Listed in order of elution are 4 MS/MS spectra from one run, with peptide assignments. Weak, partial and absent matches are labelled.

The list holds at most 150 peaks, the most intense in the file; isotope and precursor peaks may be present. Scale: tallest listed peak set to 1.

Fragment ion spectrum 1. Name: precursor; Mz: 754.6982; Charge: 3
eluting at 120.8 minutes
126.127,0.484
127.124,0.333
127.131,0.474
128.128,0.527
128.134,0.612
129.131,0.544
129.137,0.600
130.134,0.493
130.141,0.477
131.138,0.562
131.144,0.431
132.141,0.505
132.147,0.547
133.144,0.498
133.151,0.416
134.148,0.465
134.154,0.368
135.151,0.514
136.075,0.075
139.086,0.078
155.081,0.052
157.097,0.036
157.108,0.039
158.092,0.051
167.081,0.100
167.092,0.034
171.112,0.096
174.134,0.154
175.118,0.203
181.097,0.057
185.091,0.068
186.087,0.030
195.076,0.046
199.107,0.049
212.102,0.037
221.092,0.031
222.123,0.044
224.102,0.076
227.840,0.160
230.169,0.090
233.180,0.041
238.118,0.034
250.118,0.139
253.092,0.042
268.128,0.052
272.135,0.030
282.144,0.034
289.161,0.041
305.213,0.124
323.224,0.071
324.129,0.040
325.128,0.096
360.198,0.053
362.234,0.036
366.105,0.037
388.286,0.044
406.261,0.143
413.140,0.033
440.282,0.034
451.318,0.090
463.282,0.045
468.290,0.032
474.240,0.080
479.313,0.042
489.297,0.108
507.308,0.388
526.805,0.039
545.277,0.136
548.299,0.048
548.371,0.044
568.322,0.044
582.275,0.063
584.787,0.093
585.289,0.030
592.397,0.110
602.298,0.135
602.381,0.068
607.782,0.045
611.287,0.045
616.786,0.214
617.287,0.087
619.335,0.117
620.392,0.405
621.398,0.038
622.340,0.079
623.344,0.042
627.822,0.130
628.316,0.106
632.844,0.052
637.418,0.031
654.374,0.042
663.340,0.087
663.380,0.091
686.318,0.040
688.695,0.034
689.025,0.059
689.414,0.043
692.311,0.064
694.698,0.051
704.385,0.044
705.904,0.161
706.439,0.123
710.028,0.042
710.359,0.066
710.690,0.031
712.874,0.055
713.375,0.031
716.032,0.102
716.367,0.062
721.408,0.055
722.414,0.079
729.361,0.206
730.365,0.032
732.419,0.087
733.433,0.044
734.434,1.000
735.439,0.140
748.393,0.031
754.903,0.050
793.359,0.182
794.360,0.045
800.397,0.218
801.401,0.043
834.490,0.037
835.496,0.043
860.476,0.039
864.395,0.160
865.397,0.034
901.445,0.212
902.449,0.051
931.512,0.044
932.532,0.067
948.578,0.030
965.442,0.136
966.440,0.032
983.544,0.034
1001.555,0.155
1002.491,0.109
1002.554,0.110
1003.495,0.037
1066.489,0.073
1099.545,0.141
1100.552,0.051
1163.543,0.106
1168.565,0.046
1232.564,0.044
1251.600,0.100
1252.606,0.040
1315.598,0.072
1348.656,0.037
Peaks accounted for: 175.12: y1 +R, 289.16: y2 +N, 360.20: y3 +A, 474.24: y4 +N, 545.28: y5 +A, 692.31: y6 +M(+15.99), 793.36: y7 +T, 864.40: y8 +A, 965.44: y9 +T, 1066.49: y10 +T, 1163.54: y11 +P, 582.28: y11++, 406.26: b1 +(+304.21)-T, 507.31: b2 +T, 620.39: b3 +I, 734.43: b4 +N, 932.53: b6 +PT, 157.11: y1-H2O, 158.09: y1-NH3, 272.14: y2-NH3, 628.32: y6-CH4SO, 729.36: y7-CH4SO, 800.40: y8-CH4SO, 901.45: y9-CH4SO, 1002.49: y10-CH4SO, 1099.55: y11-CH4SO, 1232.56: y12-H3PO4, 616.79: y12-H3PO4++, 489.30: b2-H2O, 602.38: b3-H2O, 1001.56: b7-H3PO4, 479.31: a2, 592.40: a3, 706.44: a4, 171.11: internal PT-CO, 181.10: internal PT-H2O, 186.09: internal AN, 199.11: internal PT, 212.10: internal NP, 366.11: internal PTS(+79.97), 305.21: tag ion, 126.13: reporter, 127.12: reporter, 127.13: reporter, 128.13: reporter, 128.13: reporter, 129.13: reporter, 129.14: reporter, 130.13: reporter, 130.14: reporter, 131.14: reporter, 131.14: reporter, 132.14: reporter, 132.15: reporter, 133.14: reporter, 133.15: reporter, 134.15: reporter, 134.15: reporter, 135.15: reporter, 617.29: y12-H3PO4++ M+1, 621.40: b3 M+1, 730.37: y7-CH4SO M+1, 735.44: b4 M+1, 794.36: y7 M+1, 801.40: y8-CH4SO M+1, 865.40: y8 M+1, 902.45: y9-CH4SO M+1, 966.44: y9 M+1, 1002.55: b7-H3PO4 M+1, 1003.50: y10-CH4SO M+1, 1100.55: y11-CH4SO M+1
Candidate peptides:
- (+304.21)-TTINPTS(+79.97)PTTATM(+15.99)ANANR - 0.99

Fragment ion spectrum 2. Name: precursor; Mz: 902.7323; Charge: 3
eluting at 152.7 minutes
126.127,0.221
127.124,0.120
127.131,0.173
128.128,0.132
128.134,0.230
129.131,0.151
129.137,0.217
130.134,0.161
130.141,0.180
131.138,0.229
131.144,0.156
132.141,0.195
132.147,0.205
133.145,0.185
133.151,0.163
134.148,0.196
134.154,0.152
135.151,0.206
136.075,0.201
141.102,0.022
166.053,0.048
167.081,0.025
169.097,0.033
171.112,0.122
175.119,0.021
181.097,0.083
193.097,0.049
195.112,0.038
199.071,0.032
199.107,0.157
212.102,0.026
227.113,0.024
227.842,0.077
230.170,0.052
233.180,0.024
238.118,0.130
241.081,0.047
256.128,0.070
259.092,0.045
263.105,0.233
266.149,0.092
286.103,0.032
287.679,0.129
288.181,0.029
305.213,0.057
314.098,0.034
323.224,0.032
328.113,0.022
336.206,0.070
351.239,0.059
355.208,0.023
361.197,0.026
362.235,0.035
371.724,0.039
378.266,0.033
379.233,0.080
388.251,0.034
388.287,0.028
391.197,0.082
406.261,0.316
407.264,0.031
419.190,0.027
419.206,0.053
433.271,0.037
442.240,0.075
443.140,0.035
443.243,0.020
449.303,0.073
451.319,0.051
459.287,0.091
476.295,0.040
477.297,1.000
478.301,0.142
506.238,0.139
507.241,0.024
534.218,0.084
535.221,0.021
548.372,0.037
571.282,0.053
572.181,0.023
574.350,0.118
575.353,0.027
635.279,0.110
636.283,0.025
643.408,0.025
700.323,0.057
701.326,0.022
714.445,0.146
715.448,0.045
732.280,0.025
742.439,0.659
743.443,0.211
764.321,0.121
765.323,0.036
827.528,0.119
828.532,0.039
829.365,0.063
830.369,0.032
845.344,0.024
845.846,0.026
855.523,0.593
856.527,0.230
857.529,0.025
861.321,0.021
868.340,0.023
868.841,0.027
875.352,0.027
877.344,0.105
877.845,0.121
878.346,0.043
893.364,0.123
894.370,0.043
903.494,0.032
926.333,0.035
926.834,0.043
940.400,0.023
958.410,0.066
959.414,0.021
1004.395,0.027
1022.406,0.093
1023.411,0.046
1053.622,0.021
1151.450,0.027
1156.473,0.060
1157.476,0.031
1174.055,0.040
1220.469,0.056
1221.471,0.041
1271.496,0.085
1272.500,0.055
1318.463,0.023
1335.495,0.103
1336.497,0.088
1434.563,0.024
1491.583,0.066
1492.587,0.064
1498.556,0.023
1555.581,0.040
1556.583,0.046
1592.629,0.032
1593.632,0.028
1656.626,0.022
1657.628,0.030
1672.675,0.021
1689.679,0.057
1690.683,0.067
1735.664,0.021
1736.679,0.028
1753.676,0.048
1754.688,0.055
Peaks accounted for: 166.05: y1 +M(+15.99), 263.11: y2 +P, 419.21: y3 +R, 506.24: y4 +S, 635.28: y5 +E, 764.32: y6 +E, 893.36: y7 +E, 1022.41: y8 +E, 1151.45: y9 +E, 926.33: y15++, 406.26: b1 +(+304.21)-T, 477.30: b2 +A, 574.35: b3 +P, 742.44: b5 +PA, 855.52: b6 +L, 1053.62: b8 +PT, 199.11: y2-CH4SO, 355.21: y3-CH4SO, 442.24: y4-CH4SO, 571.28: y5-CH4SO, 700.32: y6-CH4SO, 829.37: y7-CH4SO, 875.35: y7-H2O, 958.41: y8-CH4SO, 1004.40: y8-H2O, 1220.47: y10-H3PO4, 1335.50: y11-H3PO4, 1498.56: y12-H3PO4, 1555.58: y13-H3PO4, 1656.63: y14-H3PO4, 1753.68: y15-H3PO4, 877.34: y15-H3PO4++, 459.29: b2-H2O, 378.27: a1, 449.30: a2, 714.45: a5, 827.53: a6, 141.10: internal AP-CO, 169.10: internal AP, 195.11: internal PP, 238.12: internal PTG-H2O, 241.08: internal EE-H2O, 256.13: internal PTG, 259.09: internal EE, 266.15: internal APP, 379.23: internal PPAL, 419.19: internal PTGY, 534.22: internal PTGYD, 136.08: Imm-Y, 305.21: tag ion, 126.13: reporter, 127.12: reporter, 127.13: reporter, 128.13: reporter, 128.13: reporter, 129.13: reporter, 129.14: reporter, 130.13: reporter, 130.14: reporter, 131.14: reporter, 131.14: reporter, 132.14: reporter, 132.15: reporter, 133.15: reporter, 133.15: reporter, 134.15: reporter, 134.15: reporter, 135.15: reporter, 407.26: b1 M+1, 443.24: y4-CH4SO M+1, 478.30: b2 M+1, 507.24: y4 M+1, 535.22: internal PTGYD M+1, 575.35: b3 M+1, 636.28: y5 M+1, 701.33: y6-CH4SO M+1, 715.45: a5 M+1, 743.44: b5 M+1, 765.32: y6 M+1, 828.53: a6 M+1, 830.37: y7-CH4SO M+1, 856.53: b6 M+1, 857.53: b6 M+2, 877.85: y15-H3PO4++ M+1, 878.35: y15-H3PO4++ M+2, 894.37: y7 M+1, 926.83: y15++ M+1, 959.41: y8-CH4SO M+1, 1023.41: y8 M+1, 1221.47: y10-H3PO4 M+1, 1336.50: y11-H3PO4 M+1, 1556.58: y13-H3PO4 M+1, 1657.63: y14-H3PO4 M+1, 1754.69: y15-H3PO4 M+1
Candidate peptides:
- (+304.21)-TAPPALPTGYDS(+79.97)EEEEESRPM(+15.99) - 0.99

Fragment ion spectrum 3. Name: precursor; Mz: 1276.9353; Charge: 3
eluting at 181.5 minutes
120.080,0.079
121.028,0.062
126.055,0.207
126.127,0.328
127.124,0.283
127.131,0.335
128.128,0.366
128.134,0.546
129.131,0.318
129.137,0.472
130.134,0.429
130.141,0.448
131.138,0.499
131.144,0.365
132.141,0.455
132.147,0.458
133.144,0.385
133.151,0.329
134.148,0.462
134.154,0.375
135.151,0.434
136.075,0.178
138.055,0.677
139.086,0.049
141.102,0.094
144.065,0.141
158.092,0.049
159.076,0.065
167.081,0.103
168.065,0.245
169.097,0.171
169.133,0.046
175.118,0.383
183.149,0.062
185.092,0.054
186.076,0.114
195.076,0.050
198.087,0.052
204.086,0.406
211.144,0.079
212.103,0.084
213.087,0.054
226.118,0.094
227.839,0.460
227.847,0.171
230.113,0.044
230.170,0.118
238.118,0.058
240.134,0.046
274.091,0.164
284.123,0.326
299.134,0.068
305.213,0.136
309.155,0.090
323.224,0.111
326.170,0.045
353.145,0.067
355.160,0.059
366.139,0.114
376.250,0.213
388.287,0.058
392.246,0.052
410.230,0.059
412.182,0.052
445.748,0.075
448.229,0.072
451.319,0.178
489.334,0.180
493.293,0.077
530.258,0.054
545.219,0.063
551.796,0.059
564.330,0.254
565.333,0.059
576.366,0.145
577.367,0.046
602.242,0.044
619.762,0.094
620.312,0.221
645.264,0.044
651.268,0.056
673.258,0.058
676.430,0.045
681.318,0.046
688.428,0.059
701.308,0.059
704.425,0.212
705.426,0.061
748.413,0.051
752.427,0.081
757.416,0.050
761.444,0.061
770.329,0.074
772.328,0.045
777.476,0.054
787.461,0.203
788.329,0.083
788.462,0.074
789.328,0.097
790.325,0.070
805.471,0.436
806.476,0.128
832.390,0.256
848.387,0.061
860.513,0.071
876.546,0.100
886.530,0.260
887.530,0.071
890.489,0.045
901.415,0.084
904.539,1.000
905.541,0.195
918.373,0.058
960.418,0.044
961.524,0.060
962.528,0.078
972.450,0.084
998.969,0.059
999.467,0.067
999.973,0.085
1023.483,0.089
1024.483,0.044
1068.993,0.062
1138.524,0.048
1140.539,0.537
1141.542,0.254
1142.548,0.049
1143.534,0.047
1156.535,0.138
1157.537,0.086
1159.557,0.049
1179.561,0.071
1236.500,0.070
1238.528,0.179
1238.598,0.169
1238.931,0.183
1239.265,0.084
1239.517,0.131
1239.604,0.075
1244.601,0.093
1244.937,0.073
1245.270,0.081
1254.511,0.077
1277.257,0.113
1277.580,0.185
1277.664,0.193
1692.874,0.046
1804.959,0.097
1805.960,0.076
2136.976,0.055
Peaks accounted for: 175.12: y1 +R, 651.27: y5, 788.33: y6 +H, 1143.53: y9 +LLE, 1156.54: y23++, 392.25: b1 +(+304.21)-S, 493.29: b2 +T, 564.33: b3 +A, 748.41: b5 +PS, 890.49: b7 +AA, 961.52: b8 +A, 158.09: y1-NH3, 305.21: tag ion, 126.13: reporter, 127.12: reporter, 127.13: reporter, 128.13: reporter, 128.13: reporter, 129.13: reporter, 129.14: reporter, 130.13: reporter, 130.14: reporter, 131.14: reporter, 131.14: reporter, 132.14: reporter, 132.15: reporter, 133.14: reporter, 133.15: reporter, 134.15: reporter, 134.15: reporter, 135.15: reporter, 565.33: b3 M+1, 789.33: y6 M+1, 790.33: y6 M+2, 962.53: b8 M+1
Candidate peptides:
- (+304.21)-STAPSAAAS(+79.97)ASASAAASSPAGGGAEALELLEHC(+57.02)GVC(+57.02)R at M+2 - 0.65
- (+304.21)-STAPSAAASAS(+79.97)ASAAASSPAGGGAEALELLEHC(+57.02)GVC(+57.02)R at M+2 - 0.15
- (+304.21)-STAPSAAASASAS(+79.97)AAASSPAGGGAEALELLEHC(+57.02)GVC(+57.02)R at M+2 - 0.05
Localization is not certain.

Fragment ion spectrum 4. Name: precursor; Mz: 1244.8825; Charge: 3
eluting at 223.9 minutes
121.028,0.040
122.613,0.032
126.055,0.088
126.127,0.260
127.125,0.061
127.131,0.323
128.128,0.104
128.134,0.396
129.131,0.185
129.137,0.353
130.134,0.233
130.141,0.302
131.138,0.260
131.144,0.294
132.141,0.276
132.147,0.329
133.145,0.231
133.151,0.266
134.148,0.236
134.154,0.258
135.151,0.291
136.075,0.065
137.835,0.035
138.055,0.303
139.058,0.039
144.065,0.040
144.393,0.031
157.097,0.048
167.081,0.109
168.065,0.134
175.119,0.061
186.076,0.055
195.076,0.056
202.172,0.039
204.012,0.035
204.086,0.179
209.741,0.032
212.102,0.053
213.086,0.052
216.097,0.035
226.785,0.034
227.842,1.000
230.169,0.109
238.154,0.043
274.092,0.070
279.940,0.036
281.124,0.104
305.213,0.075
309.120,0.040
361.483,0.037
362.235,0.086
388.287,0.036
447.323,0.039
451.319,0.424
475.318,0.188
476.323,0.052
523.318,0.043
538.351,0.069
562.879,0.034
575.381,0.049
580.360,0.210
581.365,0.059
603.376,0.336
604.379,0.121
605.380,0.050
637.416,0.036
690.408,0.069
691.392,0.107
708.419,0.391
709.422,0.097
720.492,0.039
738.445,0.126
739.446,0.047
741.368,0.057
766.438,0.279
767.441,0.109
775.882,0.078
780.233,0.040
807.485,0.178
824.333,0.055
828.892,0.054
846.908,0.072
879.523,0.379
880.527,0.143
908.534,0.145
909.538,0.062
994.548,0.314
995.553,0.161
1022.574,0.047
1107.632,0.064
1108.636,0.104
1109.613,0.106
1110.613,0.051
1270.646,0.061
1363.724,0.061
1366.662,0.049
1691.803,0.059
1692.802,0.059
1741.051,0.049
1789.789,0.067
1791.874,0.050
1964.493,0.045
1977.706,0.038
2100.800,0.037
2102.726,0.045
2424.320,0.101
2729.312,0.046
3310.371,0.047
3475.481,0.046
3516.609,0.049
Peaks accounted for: 451.32: y1 +K(+304.21), 580.36: y2 +E, 708.42: y3 +Q, 807.49: y4 +V, 908.53: y5 +T, 1022.57: y6 +N, 1109.61: y7 +S, 362.24: b1 +(+304.21)-G, 475.32: b2 +I, 603.38: b3 +Q, 766.44: b4 +Y, 879.52: b5 +I, 994.55: b6 +D, 1107.63: b7 +L, 690.41: y3-H2O, 691.39: y3-NH3, 1366.66: y9-NH3, 1789.79: b13-H3PO4, 447.32: a2, 575.38: a3, 738.45: a4, 212.10: internal PN, 216.10: internal NT, 136.08: Imm-Y, 305.21: tag ion, 126.13: reporter, 127.13: reporter, 127.13: reporter, 128.13: reporter, 128.13: reporter, 129.13: reporter, 129.14: reporter, 130.13: reporter, 130.14: reporter, 131.14: reporter, 131.14: reporter, 132.14: reporter, 132.15: reporter, 133.15: reporter, 133.15: reporter, 134.15: reporter, 134.15: reporter, 135.15: reporter, 476.32: b2 M+1, 581.37: y2 M+1, 604.38: b3 M+1, 605.38: b3 M+2, 709.42: y3 M+1, 739.45: a4 M+1, 767.44: b4 M+1, 880.53: b5 M+1, 909.54: y5 M+1, 995.55: b6 M+1, 1110.61: y7 M+1
Candidate peptides:
- (+304.21)-GIQYIDLS(+79.97)S(+79.97)DSEDVVS(+79.97)PNC(+57.02)SNTVQEK(+304.21) - 0.40
- (+304.21)-GIQYIDLS(+79.97)SDS(+79.97)EDVVS(+79.97)PNC(+57.02)SNTVQEK(+304.21) - 0.35
- (+304.21)-GIQYIDLSS(+79.97)DS(+79.97)EDVVS(+79.97)PNC(+57.02)SNTVQEK(+304.21) - 0.25
Localization is not certain.

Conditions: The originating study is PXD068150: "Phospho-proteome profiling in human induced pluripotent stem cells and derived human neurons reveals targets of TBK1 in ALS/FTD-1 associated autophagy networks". Sample from Homo sapiens. The sample: method: TMTpro 18-plex, Orbitrap HCD MS2. Cleaved with trypsin. Tandem mass spectra were obtained by HCD.